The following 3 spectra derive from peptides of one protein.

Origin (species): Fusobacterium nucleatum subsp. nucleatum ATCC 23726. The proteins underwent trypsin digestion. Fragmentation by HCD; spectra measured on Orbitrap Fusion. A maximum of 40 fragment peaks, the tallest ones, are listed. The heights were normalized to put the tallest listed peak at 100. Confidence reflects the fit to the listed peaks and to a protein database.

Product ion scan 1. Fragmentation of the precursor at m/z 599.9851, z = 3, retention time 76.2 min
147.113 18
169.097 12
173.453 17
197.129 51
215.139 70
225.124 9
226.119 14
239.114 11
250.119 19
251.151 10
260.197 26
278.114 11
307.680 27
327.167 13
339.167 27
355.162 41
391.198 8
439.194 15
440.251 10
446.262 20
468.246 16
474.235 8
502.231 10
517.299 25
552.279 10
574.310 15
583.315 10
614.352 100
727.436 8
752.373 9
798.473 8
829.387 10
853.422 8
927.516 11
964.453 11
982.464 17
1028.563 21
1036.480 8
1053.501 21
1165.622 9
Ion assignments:
614.352  y6
215.139  a2
355.162  internal PAGE
307.680  y6²⁺
339.167  b3-H2O
260.197  y2
517.299  y5
1028.563  y10
1053.501  b9-H2O
446.262  y4
250.119  internal NY-CO
147.113  y1
982.464  b8-H2O
468.246  internal PAGEL
574.310  y11-H2O²⁺
439.194  internal HTEA
226.119  internal PAG
169.097  internal PA
239.114  internal HT
278.114  internal NY
927.516  y9
251.151  internal IH
502.231  b4-H2O
583.315  y11²⁺
225.124  b2-H2O
752.373  b6-H2O
1165.622  y11
727.436  y7
391.198  internal INY
853.422  b7-H2O
798.473  y8
Possible identities:
- EINYIHTEALPAGELK (prob. 99%)

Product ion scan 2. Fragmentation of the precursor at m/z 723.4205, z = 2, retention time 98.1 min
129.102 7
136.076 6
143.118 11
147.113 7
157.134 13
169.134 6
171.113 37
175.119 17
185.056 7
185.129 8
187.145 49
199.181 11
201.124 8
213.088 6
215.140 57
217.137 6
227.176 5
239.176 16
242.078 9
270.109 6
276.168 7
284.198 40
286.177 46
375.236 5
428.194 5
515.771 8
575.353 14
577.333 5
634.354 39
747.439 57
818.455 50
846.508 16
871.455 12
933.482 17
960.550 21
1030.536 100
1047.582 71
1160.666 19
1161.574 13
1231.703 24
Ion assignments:
1047.582  y10
747.439  y7
215.140  b2
187.145  a2
286.177  b3
634.354  y6
1231.703  y12
960.550  y9
1160.666  y11
175.119  y1
846.508  y8
157.134  internal LA-CO
185.129  internal LA
201.124  internal IS
276.168  y2
577.333  y5
Possible identities:
- TLAISNVLGSTITR (prob. 99%)
Looks chimeric with: VAIMPDGWTVVTR, 2+, precursor 722.89. Ions: b2 171.113, b3 284.198, y3 375.236, y5 575.353, y7 818.455, y8 933.482, y9 1030.536, y10 1161.574

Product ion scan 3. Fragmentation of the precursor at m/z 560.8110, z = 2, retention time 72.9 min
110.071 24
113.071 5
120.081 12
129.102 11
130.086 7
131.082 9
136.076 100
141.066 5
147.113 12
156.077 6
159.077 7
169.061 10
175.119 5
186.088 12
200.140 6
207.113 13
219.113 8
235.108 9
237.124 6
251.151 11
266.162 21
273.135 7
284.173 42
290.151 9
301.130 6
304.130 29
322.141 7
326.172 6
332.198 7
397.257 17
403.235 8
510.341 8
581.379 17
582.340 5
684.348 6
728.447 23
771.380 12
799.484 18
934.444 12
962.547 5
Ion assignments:
136.076  immonium Y
284.173  y2
304.130  b3-H2O
110.071  immonium H
728.447  y6
266.162  y2-H2O
799.484  y7
581.379  y5
397.257  y3
207.113  internal YA-CO
120.081  immonium F
147.113  y1
129.102  y1-H2O
251.151  internal IH
290.151  internal AFA
235.108  internal YA
131.082  a2
510.341  y4
219.113  internal AF
403.235  internal AFAI
332.198  internal FAI
159.077  b2
322.141  b3
130.086  y1-NH3
141.066  b2-H2O
962.547  y8
Possible identities:
- GTYAFAIIHK (prob. 99%)

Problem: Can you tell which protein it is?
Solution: Glutamine--fructose-6-phosphate aminotransferase [isomerizing] (glmS, Q8RG65).

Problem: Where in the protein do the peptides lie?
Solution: GTYAFAIIHK (155-164), TLAISNVLGSTITR (369-382), EINYIHTEALPAGELK (488-503).

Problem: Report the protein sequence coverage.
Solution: Coverage by residue: 40 of 607 (7%).